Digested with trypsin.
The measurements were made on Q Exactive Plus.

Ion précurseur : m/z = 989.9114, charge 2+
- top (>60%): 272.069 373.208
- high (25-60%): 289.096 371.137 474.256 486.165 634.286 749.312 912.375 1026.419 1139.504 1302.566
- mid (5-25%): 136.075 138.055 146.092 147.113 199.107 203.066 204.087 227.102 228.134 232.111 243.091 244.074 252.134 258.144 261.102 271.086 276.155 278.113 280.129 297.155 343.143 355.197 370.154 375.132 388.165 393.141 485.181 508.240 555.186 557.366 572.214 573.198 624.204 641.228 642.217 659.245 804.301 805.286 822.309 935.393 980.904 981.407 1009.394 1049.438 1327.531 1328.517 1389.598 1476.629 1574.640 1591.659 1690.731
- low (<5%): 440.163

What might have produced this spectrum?
1. QC[+57.0215]VDSSYLNYDC[+57.0215]TPEK	high

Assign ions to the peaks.
imm. Y	136.075
y1	147.113
int. TP	199.107
int. DS	203.066
int. PE	227.102
int. LN	228.134
y2-H2O	258.144
a2	261.102
b2-H2O	271.086
b2-NH3	272.069
y2	276.155
int. NY	278.113
b2	289.096
y3-H2O	355.197
b3-H2O	370.154
b3-NH3	371.137
y3	373.208
int. C[+57.0215]VD	375.132
b3	388.165
int. NYD	393.141
y4	474.256
b4-H2O	485.181
b4-NH3	486.165
b5-H2O	572.214
b5-NH3	573.198
y5	634.286
b6-H2O	659.245
y6	749.312
b7-H2O	822.309
y7	912.375
b8-H2O	935.393
parent-H2O²⁺	980.904
parent-NH3²⁺	981.407
y8-NH3	1009.394
y8	1026.419
b9-H2O	1049.438
y9	1139.504
y10	1302.566
b11-H2O	1327.531
b11-NH3	1328.517
y11	1389.598
y12	1476.629
y13-NH3	1574.640
y13	1591.659
y14	1690.731

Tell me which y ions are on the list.
y1, y2, y3, y4, y5, y6, y7, y8, y9, y10, y11, y12, y13 and y14.

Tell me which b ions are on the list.
b2 and b3.

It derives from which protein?
Disintegrin and metalloproteinase domain-containing protein 2 (JEQ12_013260, A0A835ZS50), residues 604 to 619 (other genes whose proteins hold it: 1).